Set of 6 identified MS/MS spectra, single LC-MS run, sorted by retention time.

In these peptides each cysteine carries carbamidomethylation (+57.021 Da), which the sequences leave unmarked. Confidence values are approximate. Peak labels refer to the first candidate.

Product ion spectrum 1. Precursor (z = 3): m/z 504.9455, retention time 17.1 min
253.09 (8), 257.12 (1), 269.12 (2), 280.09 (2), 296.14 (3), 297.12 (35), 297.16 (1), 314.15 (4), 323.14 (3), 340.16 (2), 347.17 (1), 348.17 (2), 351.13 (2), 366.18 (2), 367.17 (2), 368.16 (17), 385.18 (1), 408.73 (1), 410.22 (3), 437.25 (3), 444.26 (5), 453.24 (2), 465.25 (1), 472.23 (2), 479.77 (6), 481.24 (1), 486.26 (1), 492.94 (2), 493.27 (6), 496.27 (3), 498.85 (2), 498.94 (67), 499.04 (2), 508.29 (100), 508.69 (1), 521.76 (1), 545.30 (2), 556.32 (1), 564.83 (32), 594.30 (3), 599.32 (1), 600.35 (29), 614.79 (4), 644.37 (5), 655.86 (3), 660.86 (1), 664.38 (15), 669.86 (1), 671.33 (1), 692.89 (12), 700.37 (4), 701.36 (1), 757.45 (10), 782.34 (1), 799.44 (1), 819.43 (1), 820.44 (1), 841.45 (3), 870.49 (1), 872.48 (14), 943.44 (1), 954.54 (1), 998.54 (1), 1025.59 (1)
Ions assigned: 347.17 (y3 +GDR); 408.73 (y7(2+)); 444.26 (y8(2+) +A); 479.77 (y9(2+) +A); 508.29 (y10(2+) +G); 564.83 (y11(2+) +I); 600.35 (y12(2+) +A); 664.38 (y13(2+) +Q); 692.89 (y14(2+) +G); 314.15 (b3 +QGQ); 385.18 (b4 +A); 669.86 (b14(2+)); 599.32 (y5-17); 700.37 (y6-17); 799.44 (y7-17); 998.54 (y10-17); 556.32 (y11-17(2+)); 655.86 (y13-17(2+)); 296.14 (b3-18); 297.12 (b3-17); 367.17 (b4-18); 368.16 (b4-17); 481.24 (b5-17); 660.86 (b14-18(2+)); 498.94 (precursor-18(3+)); 257.12 (int. GQA)
Candidate: QGQAIGAAVTLRGDR (firm)
Elemental formula: C62H109N23O21; Bonds covered: 10 of 14; Observed mass: 1511.815 Da; Order not shown by the fragments: V9-R12, G13-D14
Likely interfering peptide: HDLVEQLR [z=2] - 253.09 (b2); 366.18 (b3); 465.25 (b4); 545.30 (y4); 644.37 (y5); 757.45 (y6); 872.48 (y7)

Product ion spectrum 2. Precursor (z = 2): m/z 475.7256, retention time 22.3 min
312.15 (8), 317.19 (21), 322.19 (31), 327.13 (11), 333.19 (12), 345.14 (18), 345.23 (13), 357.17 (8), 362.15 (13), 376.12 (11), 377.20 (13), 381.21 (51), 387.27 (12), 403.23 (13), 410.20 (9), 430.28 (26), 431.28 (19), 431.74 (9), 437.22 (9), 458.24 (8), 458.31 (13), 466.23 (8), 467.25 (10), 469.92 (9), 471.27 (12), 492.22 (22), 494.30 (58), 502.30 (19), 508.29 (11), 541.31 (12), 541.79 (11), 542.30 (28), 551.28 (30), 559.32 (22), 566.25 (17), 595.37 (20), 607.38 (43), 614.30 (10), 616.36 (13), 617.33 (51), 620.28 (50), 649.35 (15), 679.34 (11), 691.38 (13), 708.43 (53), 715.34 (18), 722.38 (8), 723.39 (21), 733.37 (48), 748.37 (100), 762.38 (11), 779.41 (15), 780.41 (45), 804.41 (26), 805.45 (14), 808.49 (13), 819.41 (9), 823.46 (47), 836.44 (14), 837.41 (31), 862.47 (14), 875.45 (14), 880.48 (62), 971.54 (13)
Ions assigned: 387.27 (y3 +VLR); 502.30 (y4 +D); 617.33 (y5 +D); 748.37 (y6 +M)
Candidate: AMMDDVLR (good)
Elemental formula: C38H67N11O13S2; Bonds covered: 4 of 7; Observed mass: 949.437 Da; Order not shown by the fragments: A1-M2, V6-R8
Likely interfering peptide: AGDTILFSK [z=2] - 345.14 (b4); 381.21 (y3); 494.30 (y4); 607.38 (y5); 708.43 (y6); 823.46 (y7); 880.48 (y8)

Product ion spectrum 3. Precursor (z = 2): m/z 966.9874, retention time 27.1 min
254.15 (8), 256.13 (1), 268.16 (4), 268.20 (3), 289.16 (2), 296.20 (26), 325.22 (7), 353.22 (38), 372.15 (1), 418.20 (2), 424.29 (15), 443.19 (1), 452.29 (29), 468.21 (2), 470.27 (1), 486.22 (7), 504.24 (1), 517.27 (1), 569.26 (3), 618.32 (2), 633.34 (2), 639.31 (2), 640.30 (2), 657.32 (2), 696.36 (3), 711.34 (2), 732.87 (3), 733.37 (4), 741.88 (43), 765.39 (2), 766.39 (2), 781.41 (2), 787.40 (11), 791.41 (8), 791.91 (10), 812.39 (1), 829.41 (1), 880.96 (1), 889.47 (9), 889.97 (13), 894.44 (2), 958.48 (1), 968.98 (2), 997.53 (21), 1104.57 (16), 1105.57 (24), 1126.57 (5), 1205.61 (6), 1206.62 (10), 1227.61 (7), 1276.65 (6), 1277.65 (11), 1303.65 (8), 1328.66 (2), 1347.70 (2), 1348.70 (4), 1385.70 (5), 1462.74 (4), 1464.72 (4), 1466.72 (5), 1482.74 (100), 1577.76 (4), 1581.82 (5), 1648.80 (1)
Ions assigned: 289.16 (y2 +NR); 418.20 (y3 +E); 517.27 (y4 +V); 618.32 (y5 +T); 765.39 (y6 +F); 894.44 (y7 +E); 1104.57 (y9 +PI); 1205.61 (y10 +T); 1276.65 (y11 +A); 1347.70 (y12 +A); 657.32 (b7); 829.41 (b9 +AT); 268.16 (b3-18); 569.26 (b6-17); 639.31 (b7-18); 640.30 (b7-17); 711.34 (b8-17); 812.39 (b9-17); 958.48 (precursor-17(2+))
Candidate: LTAADNAATPIEFTVENR (good)
Elemental formula: C83H133N23O30; Bonds covered: 10 of 17; Observed mass: 1931.960 Da; Order not shown by the fragments: L1-N6, P10-I11, N17-R18

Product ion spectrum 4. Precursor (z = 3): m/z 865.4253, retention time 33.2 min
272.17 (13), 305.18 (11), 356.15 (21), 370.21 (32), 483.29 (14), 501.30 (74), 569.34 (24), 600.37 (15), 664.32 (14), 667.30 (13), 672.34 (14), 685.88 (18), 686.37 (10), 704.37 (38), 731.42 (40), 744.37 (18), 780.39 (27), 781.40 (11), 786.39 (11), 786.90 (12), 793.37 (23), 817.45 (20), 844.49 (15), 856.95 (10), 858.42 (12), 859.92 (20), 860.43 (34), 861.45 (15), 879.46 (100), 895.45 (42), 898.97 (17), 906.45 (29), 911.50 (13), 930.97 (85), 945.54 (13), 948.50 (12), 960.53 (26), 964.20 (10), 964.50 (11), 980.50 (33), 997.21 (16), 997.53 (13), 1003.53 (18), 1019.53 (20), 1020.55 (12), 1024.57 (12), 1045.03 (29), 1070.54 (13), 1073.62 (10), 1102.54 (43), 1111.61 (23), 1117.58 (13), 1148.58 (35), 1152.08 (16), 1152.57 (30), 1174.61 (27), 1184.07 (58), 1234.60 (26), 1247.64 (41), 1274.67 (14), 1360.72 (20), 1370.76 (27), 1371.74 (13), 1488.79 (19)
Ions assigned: 744.37 (y6); 672.34 (y12(2+)); 786.39 (y14(2+) +LD); 859.92 (y15(2+) +F); 895.45 (y16(2+) +A); 930.97 (y17(2+) +A); 980.50 (y18(2+) +V); 1045.03 (y19(2+) +E); 1102.54 (y20(2+) +D); 1184.07 (y21(2+) +Y); 898.97 (y17-64(2+)); 948.50 (y18-64(2+)); 1070.54 (y20-64(2+)); 786.90 (y14(2+) M+1); 860.43 (y15(2+) M+1)
Candidate: LNYDEVAAFLDRGEVSAPM[Oxidation]EPVR (good)
Elemental formula: C113H176N30O38S; Bonds covered: 10 of 22; Observed mass: 2593.254 Da; Order not shown by the fragments: L1-N2, L10-D11, R12-A17, P18-R23
Likely interfering peptide: DLATHELVPEEWGGDTIMVPVSAK [z=3] - 305.18 (y3); 501.30 (y5); 600.37 (y6); 667.30 (b6); 731.42 (y7); 780.39 (b7); 844.49 (y8); 879.46 (b8); 945.54 (y9); 1174.61 (y12); 1234.60 (b11)

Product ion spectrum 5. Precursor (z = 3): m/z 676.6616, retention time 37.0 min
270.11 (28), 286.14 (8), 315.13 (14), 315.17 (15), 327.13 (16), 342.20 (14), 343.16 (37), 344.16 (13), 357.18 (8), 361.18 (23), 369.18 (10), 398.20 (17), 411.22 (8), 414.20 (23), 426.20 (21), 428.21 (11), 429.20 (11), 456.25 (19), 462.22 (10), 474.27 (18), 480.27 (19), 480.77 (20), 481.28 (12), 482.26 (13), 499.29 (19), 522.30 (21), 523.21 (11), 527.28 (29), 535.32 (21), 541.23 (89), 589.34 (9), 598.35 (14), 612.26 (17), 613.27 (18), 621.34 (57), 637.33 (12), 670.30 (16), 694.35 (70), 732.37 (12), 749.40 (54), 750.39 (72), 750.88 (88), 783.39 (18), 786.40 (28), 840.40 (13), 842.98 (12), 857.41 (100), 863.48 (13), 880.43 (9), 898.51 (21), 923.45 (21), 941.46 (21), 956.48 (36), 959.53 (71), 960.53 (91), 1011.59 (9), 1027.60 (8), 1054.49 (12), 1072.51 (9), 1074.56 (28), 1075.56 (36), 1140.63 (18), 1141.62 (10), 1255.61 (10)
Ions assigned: 522.30 (y4); 637.33 (y5 +D); 694.35 (y6 +G); 857.41 (y7 +Y); 429.20 (y7(2+)); 956.48 (y8 +V); 613.27 (b6); 670.30 (b7 +G); 783.39 (b8 +I); 840.40 (b9 +G); 941.46 (b10 +T); 1072.51 (b11 +M); 923.45 (b10-18); 1054.49 (b11-18)
Candidate: DPETGLGIGTMVYGDFSIR (firm)
Elemental formula: C89H138N22O30S; Bonds covered: 10 of 18; Observed mass: 2026.963 Da; Order not shown by the fragments: D1-L6, F16-R19
Likely interfering peptide: GGEVLAPGDGVDPLQFIDAR [z=3] - 343.16 (b4); 361.18 (y3); 456.25 (b5); 474.27 (y4); 527.28 (b6); 621.34 (y5); 749.40 (y6); 959.53 (y8); 1074.56 (y9)

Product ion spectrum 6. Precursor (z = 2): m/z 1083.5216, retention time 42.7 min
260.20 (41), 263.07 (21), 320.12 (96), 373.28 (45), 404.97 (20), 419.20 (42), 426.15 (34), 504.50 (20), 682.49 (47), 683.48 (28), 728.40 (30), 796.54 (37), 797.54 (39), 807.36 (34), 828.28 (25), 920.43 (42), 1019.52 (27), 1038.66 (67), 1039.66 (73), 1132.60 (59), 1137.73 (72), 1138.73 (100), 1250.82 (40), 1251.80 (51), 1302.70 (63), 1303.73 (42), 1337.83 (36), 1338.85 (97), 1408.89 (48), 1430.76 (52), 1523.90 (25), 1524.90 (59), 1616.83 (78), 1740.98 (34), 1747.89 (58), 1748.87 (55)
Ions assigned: 807.36 (y7); 920.43 (y8 +L); 1019.52 (y9 +V); 1132.60 (y10 +L); 1302.70 (y12 +GI); 1430.76 (y14 +GA); 1616.83 (y16 +GE); 1747.89 (y17 +M); 320.12 (b3 +DGF); 419.20 (b4 +V)
Candidate: DGFVMGEGAGILVLEEMEAAK (good)
Elemental formula: C94H152N22O32S2; Bonds covered: 9 of 20; Observed mass: 2165.029 Da; Order not shown by the fragments: D1-F3, G6-E7, G8-A9, G10-I11, E15-K21
Likely interfering peptide: M[Oxidation]FMDTDASLVEINPLVILK [z=2] - 260.20 (y2); 373.28 (y3); 426.15 (b3); 682.49 (y6); 796.54 (y7); 1038.66 (y9); 1137.73 (y10); 1250.82 (y11); 1408.89 (y13)

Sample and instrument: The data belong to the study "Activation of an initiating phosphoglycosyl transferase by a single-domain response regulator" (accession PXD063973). The sample material stems from Myxococcus xanthus DK 1622. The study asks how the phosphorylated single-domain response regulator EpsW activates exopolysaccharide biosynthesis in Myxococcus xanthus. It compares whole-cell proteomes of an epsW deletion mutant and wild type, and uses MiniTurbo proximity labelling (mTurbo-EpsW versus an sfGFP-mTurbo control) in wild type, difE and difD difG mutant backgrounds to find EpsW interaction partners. Sample details: strain: DK1622 background; material: cells. Proteolytic enzyme: trypsin. Instrument: Orbitrap Exploris 480; fragmentation: HCD.